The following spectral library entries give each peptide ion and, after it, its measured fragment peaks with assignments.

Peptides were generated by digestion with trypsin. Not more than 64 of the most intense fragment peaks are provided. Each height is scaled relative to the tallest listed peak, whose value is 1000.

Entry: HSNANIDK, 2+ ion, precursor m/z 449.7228
110.072 1000 (imm H)
110.076 74
129.103 380 (y1-H2O)
130.086 231 (y1-NH3)
147.113 296 (y1)
175.119 180
216.099 84
216.116 220
216.128 164
216.138 150
225.098 193 (b2)
226.119 61
262.140 208 (y2)
271.182 60
271.587 48
290.334 46
303.328 95
339.142 55 (b3)
361.027 181
363.024 355
410.177 60 (b4)
431.232 90
440.717 89 (p-H2O++)
441.250 45
467.839 57
524.222 237 (b5)
609.312 53 (a6)
637.307 49 (b6)
734.321 68 (b7-H2O)
761.379 150 (y7)
Confidence in the match: very strong

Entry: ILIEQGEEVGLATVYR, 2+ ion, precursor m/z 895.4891
101.071 113 (imm Q)
102.055 76 (imm E)
110.071 133
120.081 457
129.102 438
130.086 92
136.075 470 (imm Y)
147.113 237
173.128 257 (internal TV-CO)
175.119 197 (y1)
183.149 102
187.071 86 (internal GE)
199.180 571 (a2)
200.139 154
201.123 212 (internal TV)
211.144 125
215.139 160 (internal IE-CO)
226.118 75
227.175 1000 (b2)
228.134 123
233.164 71
240.098 76 (internal EQ-H2O)
243.133 335 (internal IE)
258.108 92 (internal EQ)
276.155 74
316.149 85
328.113 90
334.106 77
338.182 163 (y2)
340.259 205 (b3)
356.217 103 (internal LIE)
371.192 127 (internal IEQ)
437.249 72 (y3)
469.301 125 (b4)
475.148 88
484.277 93 (internal LIEQ)
538.299 159 (y4)
609.332 326 (y5)
644.359 272
652.334 74 (y12-H2O++)
688.258 71
722.417 79 (y6)
728.307 95
779.439 845 (y7)
785.321 81
791.427 97
802.352 86
808.452 71
841.390 75
849.410 84
878.509 351 (y8)
889.453 80
998.469 72
1001.567 144
1007.551 346 (y9)
1059.503 81
1136.592 160 (y10)
1143.493 86
1193.614 862 (y11)
1276.650 147
1304.652 218 (y12-NH3)
1321.672 385 (y12)
1450.714 324 (y13)
1563.800 155 (y14)
Confidence in the match: very strong

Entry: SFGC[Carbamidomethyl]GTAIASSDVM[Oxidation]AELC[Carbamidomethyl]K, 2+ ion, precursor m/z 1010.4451
119.433 73
130.086 64 (y1-NH3)
133.043 84 (imm C(cam))
147.113 85 (y1)
207.112 247 (a2)
216.185 530
216.199 111
216.208 86
216.217 84
235.108 66 (b2)
255.133 76
301.097 69
307.143 214 (y2)
376.128 68 (internal GC[Carbamidomethyl]GT)
403.108 128
420.226 299 (y3)
429.153 74
549.265 101 (y4)
557.180 194
574.206 209
615.819 126
616.316 226
620.305 217 (y5)
645.241 238
663.256 454 (b7-H2O)
767.342 224 (y6)
776.337 230 (b8-H2O)
794.341 109 (b8)
837.390 103
866.404 93 (y7)
1001.473 221
1039.530 122
1068.464 256 (y9)
1091.499 369 (y10-CH4SO)
1155.503 485 (y10)
1162.533 454 (y11-CH4SO)
1226.536 1000 (y11)
1231.623 212
1232.627 264
1275.630 122
1339.612 278 (y12)
1410.649 345 (y13)
Confidence in the match: very strong

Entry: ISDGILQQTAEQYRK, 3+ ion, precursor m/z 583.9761
110.071 125
120.081 654
129.102 478 (y1-H2O)
130.086 61 (y1-NH3)
136.076 1000 (imm Y)
143.118 128
147.113 126 (y1)
157.133 84
159.091 76
171.113 141
173.128 178 (a2)
175.119 219
185.164 84
197.128 97
201.123 161 (b2)
204.133 99
205.097 72
215.139 153
226.118 82
242.150 118
244.128 91
246.156 147
249.159 484
260.087 119 (internal SDG)
277.154 107
284.196 120 (internal GIL)
286.139 133 (internal DGI)
297.155 56
319.161 146
345.176 102 (a4)
355.160 62 (b4-H2O)
373.171 127 (b4)
375.198 57
476.246 228
478.228 57
535.229 96
543.755 78
567.781 95 (y9-NH3++)
569.303 70
575.260 115
589.328 153
594.336 67 (y4)
632.835 139 (y10++)
644.313 77
666.267 95
704.355 160
717.888 67 (y12++)
723.378 79 (y5)
775.402 82 (y13++)
783.408 201
794.413 116 (y6)
818.917 105 (y14++)
819.417 136 (y14++ isotope)
862.388 90
867.418 207
882.478 138
895.463 214 (y7)
996.463 228
1023.519 252 (y8)
1134.556 90 (y9-NH3)
1151.577 200 (y9)
1159.525 251
1161.515 57
1264.663 119 (y10)
Confidence in the match: very strong

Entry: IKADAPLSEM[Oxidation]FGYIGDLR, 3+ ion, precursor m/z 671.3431
102.055 46 (imm E)
120.081 336 (imm F)
129.102 418
136.076 185 (imm Y)
147.112 47
175.119 125 (y1)
183.149 75 (internal PL-CO)
193.097 21
195.076 23
196.060 25
199.071 47 (internal SE-H2O)
211.144 65 (internal PL)
217.082 25 (internal SE)
228.134 44
242.186 65 (b2)
249.159 24
258.108 22 (internal ADA)
259.074 59 (internal EM[Oxidation]-H2O)
267.116 53
271.176 23 (y2-NH3)
277.085 69 (internal EM[Oxidation])
288.202 1000 (y2)
298.175 23 (internal PLS)
298.672 45 (b6++)
303.351 26
312.154 55
328.097 22
346.107 43 (internal SEM[Oxidation]-H2O)
364.116 82 (internal SEM[Oxidation])
367.196 27
386.203 144 (y3-NH3)
414.198 99
454.246 24 (b9-H2O++)
460.250 323 (y4)
468.246 27
471.292 21 (a5)
499.287 107 (b5)
536.767 20 (b10++)
573.334 376 (y5)
574.252 50 (internal PLSEM[Oxidation])
583.318 24
596.337 59 (b6)
614.350 93
640.333 50
681.429 25 (a7)
707.775 21
709.425 151 (b7)
725.872 41
736.397 275 (y6)
757.368 26 (y13++)
778.447 26 (b8-H2O)
793.419 719 (y7)
796.453 62 (b8)
853.922 25
925.499 122 (b9)
940.487 463 (y8)
950.478 21
1023.529 80 (y9-CH4SO)
1072.528 77 (b10)
1087.529 80 (y9)
1152.573 25 (y10-CH4SO)
1239.595 28 (y11-CH4SO)
1277.616 21
1303.592 47 (y11)
Confidence in the match: very strong